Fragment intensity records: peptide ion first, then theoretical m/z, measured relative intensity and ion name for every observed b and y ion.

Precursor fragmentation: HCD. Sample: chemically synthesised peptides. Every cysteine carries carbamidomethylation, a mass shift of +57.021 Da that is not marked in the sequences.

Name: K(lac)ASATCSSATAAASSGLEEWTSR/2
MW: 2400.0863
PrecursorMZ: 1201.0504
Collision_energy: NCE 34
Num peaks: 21
175.12 579 y1
262.15 219 y2
272.16 968 b2
359.19 739 b3
363.20 319 y3
430.23 236 b4
531.28 189 b5
549.28 653 y4
678.32 487 y5
807.36 309 y6
977.47 288 y8
1064.50 424 y9
1151.53 715 y10
1222.57 999 y11
1293.61 785 y12
1364.64 953 y13
1465.69 573 y14
1536.73 300 y15
1594.74 740 b17
1623.76 297 y16
1710.79 252 y17

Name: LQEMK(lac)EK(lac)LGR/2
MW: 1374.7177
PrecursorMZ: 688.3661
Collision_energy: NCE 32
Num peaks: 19
175.12 500 y1
232.14 543 y2
242.15 642 b2
337.70 15 y5++
345.22 232 y3
371.19 294 b3
437.75 9 y6++
502.23 101 b4
503.27 107 y7++
545.34 232 y4
601.31 18 b9++
674.38 390 y5
702.35 44 b5
831.39 10 b6
874.50 406 y6
1005.54 279 y7
1031.51 7 b7
1134.58 999 y8
1262.64 25 y9

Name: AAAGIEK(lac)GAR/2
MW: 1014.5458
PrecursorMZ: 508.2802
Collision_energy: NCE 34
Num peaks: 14
143.08 179 b2
175.12 999 y1
214.12 36 b3
246.16 32 y2
271.14 86 b4
303.18 97 y3
373.21 32 y6++
421.22 32 b9++
503.29 143 y4
513.27 64 b6
632.34 255 y5
745.42 199 y6
802.44 265 y7
873.48 224 y8

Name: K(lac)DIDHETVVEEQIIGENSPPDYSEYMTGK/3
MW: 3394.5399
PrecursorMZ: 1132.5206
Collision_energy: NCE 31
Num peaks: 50
147.11 168 y1
204.13 236 y2
305.18 296 y3
316.15 15 b2
408.18 18 y7++
436.22 321 y4
456.21 67 b7++
505.74 7 b8++
544.26 34 b4
555.28 61 b9++
595.76 116 y10++
599.29 330 y5
619.80 310 b10++
644.28 999 y11++
681.32 25 b5
684.32 406 b11++
687.80 49 y12++
728.33 44 y6
748.35 597 b12++
804.89 367 b13++
810.36 104 b6
815.36 174 y7
894.39 57 y16++
911.41 99 b7
954.47 50 b16++
978.42 164 y8
1010.48 362 b8
1011.49 181 b17++
1055.00 193 b18++
1079.49 13 y19++
1109.55 694 b9
1190.50 153 y10
1209.57 17 b21++
1238.59 224 b10
1287.56 699 y11
1293.60 13 y23++
1367.63 244 b11
1374.59 245 y12
1426.65 21 y25++
1480.67 28 b25++
1488.63 134 y13
1495.69 321 b12
1540.71 20 y27++
1598.22 48 y28++
1608.78 237 b13
1617.67 45 y14
1674.70 150 y15
1721.86 40 b14
1787.78 19 y16
1907.92 48 b16

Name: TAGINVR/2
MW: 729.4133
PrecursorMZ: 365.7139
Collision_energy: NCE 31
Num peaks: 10
173.09 350 b2
175.12 503 y1
230.11 79 b3
274.19 117 y2
315.19 25 y6++
343.20 29 b4
388.23 165 y3
501.31 115 y4
558.34 999 y5
629.37 222 y6

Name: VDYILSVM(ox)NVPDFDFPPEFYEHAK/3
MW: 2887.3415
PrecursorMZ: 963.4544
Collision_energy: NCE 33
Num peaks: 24
147.11 98 y1
215.10 253 b2
218.15 41 y2
324.16 82 y5++
355.21 154 y3
378.17 614 b3
484.25 99 y4
491.25 167 b4
510.74 146 y8++
559.27 447 y9++
604.33 47 b5
647.31 122 y5
794.38 219 y6
869.89 56 y14++
923.43 68 y7
976.45 40 y16++
1020.48 483 y8
1117.53 999 y9
1150.58 63 b10
1199.56 40 y20++
1264.60 312 y10
1379.63 65 y11
1526.70 43 y12
1738.77 346 y14

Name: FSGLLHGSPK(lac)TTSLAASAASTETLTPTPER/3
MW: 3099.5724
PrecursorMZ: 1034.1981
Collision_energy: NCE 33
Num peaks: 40
175.12 172 y1
235.11 40 b2
292.13 24 b3
401.21 292 y3
405.21 26 b4
502.26 45 y4
548.79 103 b10++
599.31 999 y5
599.32 999 b11++
649.84 62 b12++
655.36 80 b6
693.36 84 b13++
700.36 899 y6
712.38 74 b7
749.90 104 b14++
785.42 131 b15++
799.41 316 b8
813.45 206 y7
820.94 106 b16++
864.45 52 b17++
896.46 29 b9
914.49 391 y8
935.49 34 b19++
1043.54 299 y9
1096.58 250 b10
1144.57 319 b23++
1144.58 319 y10
1197.63 92 b11
1231.62 586 y11
1298.67 63 b12
1302.65 523 y12
1373.69 232 y13
1385.71 61 b13
1460.72 299 y14
1498.79 88 b14
1531.76 184 y15
1569.83 93 b15
1602.80 90 y16
1640.86 72 b16
1727.90 32 b17

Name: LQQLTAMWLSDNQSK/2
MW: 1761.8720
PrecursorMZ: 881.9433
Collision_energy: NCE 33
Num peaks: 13
147.11 212 y1
242.15 999 b2
370.21 540 b3
476.25 402 y4
591.27 123 y5
678.31 771 y6
791.39 659 y7
977.47 629 y8
1108.51 478 y9
1179.55 430 y10
1280.59 542 y11
1393.68 126 y12
1521.74 255 y13

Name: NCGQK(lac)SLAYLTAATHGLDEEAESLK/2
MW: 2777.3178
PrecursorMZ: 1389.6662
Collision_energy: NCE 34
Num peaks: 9
147.11 384 y1
332.10 837 b3
347.23 586 y3
805.39 428 y7
1090.53 999 y10
1227.59 518 y11
1328.63 534 y12
1399.67 622 y13
1470.71 450 y14

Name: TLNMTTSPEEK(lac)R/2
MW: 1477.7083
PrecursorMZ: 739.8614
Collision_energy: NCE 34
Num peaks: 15
175.12 210 y1
215.14 400 b2
329.18 454 b3
375.24 191 y2
409.21 17 y6++
460.22 61 b4
504.28 104 y3
561.27 29 b5
633.32 29 y4
730.37 701 y5
817.41 614 y6
918.45 864 y7
1019.50 999 y8
1150.54 430 y9
1264.58 496 y10

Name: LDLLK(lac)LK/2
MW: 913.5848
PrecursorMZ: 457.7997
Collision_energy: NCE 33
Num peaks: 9
147.11 422 y1
229.12 790 b2
260.20 563 y2
342.20 335 b3
460.31 999 y3
573.40 863 y4
655.40 72 b5
686.48 933 y5
801.51 828 y6

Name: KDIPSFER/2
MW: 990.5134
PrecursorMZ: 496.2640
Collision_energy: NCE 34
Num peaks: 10
175.12 243 y1
244.13 118 b2
304.16 14 y2
318.16 35 y5++
357.21 148 b3
451.23 19 y3
538.26 79 y4
635.31 999 y5
748.40 300 y6
863.43 322 y7